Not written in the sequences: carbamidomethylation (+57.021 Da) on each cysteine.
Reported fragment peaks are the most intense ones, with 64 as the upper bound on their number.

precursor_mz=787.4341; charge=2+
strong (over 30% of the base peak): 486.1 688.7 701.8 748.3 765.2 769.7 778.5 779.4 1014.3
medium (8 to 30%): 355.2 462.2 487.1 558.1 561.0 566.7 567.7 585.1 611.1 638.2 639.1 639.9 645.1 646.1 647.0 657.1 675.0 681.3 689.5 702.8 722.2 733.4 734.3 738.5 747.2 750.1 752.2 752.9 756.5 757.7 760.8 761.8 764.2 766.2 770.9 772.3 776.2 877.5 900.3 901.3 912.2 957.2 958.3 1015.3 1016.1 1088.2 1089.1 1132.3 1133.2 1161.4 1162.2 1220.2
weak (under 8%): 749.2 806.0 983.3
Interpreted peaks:
355.2	b3
486.1	y4
487.1	y4 iso1
566.7	y10²⁺
585.1	y5
748.3	y6
749.2	y6 iso1
778.5	p-H2O²⁺
Hits:
1. QILSPETGYVPITR | 90%
Calculated monoisotopic mass: 1572.8512 Da | Cleavages seen: 5 of 13 | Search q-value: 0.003 | Precursor neutral mass: 1572.854 Da | Residues the ladder does not order: Q1-L3, P5-G8, P11-R14

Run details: Proteolysis: trypsin. The spectra were recorded with CID fragmentation. Fragments were measured at unit resolution, so match them within 0.5 m/z.